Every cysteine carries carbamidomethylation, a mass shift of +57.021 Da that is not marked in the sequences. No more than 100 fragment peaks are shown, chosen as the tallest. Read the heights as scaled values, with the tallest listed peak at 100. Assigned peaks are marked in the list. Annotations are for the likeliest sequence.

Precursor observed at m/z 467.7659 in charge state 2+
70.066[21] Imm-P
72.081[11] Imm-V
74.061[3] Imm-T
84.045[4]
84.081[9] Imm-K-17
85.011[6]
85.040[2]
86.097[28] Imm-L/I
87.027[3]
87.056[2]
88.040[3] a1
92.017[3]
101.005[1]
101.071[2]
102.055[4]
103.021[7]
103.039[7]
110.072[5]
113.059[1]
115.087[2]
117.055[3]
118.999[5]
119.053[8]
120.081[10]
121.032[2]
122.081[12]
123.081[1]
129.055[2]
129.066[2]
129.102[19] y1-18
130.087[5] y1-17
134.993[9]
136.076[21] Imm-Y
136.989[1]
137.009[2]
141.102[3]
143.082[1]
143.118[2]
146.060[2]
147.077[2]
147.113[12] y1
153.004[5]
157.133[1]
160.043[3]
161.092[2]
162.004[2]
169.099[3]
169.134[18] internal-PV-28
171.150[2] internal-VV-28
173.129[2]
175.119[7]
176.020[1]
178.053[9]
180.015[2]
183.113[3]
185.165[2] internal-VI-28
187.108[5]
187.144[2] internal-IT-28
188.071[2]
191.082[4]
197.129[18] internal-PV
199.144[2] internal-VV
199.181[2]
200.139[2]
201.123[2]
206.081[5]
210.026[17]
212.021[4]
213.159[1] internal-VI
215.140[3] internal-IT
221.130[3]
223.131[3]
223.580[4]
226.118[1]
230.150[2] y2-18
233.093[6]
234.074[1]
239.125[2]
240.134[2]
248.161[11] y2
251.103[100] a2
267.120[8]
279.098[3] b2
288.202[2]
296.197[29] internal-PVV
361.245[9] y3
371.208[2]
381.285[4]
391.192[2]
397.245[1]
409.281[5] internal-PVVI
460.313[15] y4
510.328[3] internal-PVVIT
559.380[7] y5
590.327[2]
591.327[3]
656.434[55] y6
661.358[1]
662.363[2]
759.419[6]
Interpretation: DYPVVITK
Conf.: 0.99
Not ruled out: none
Modifications: none; Elemental formula: C44H71N9O13; Calculated monoisotopic mass: 933.5171 Da; Share of listed intensity explained: 62%; Protein: Multifunctional protein URA2 (URA2, P07259); Measured neutral mass: 933.517 Da; Stretches of unproven order: D1-Y2

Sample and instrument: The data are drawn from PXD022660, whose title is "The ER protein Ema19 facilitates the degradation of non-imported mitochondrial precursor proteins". Species in the dataset: Chlamydomonas reinhardtii and Saccharomyces cerevisiae. Sample details: material: cell lysate; medium: full medium with 2% glucose; extract: GFP-Trap co-immunoprecipitation, on-bead tryptic digest. Proteins were cut into peptides with trypsin. Acquisition instrument: Q Exactive HF. Fragment m/z values are singly charged equivalents where a charge could be assigned, and as recorded otherwise.